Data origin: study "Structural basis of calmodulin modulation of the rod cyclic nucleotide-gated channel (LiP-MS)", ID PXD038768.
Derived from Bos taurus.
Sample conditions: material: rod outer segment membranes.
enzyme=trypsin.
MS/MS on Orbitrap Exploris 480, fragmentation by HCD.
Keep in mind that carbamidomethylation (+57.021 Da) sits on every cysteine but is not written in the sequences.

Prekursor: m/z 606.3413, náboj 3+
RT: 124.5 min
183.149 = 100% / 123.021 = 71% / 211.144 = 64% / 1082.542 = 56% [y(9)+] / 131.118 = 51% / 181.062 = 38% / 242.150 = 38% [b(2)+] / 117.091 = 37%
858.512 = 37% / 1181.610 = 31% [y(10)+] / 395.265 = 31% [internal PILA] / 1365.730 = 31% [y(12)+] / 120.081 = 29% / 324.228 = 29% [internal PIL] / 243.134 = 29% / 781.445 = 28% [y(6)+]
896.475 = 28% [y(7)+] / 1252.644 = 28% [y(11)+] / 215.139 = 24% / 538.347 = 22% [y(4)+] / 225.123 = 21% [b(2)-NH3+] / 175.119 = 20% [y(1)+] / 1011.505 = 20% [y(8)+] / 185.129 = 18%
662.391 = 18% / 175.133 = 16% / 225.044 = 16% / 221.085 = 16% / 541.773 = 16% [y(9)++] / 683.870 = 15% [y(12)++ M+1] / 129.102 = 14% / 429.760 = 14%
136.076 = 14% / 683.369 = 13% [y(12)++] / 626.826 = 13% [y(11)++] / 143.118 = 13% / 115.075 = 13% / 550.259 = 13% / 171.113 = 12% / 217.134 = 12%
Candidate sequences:
- IQPILAVADDGWHILR (0.99)
Mods: none | Monoisotopic mass: 1815.9996 Da | Precursor mass error: +1.4 ppm | Explained intensity: 40% | Cleavages seen: 10 of 15 | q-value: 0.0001 | Protein: Ectonucleotide pyrophosphatase/phosphodiesterase family member 5 (ENPP5, F1N5W4) | Neutral mass: 1816.002 Da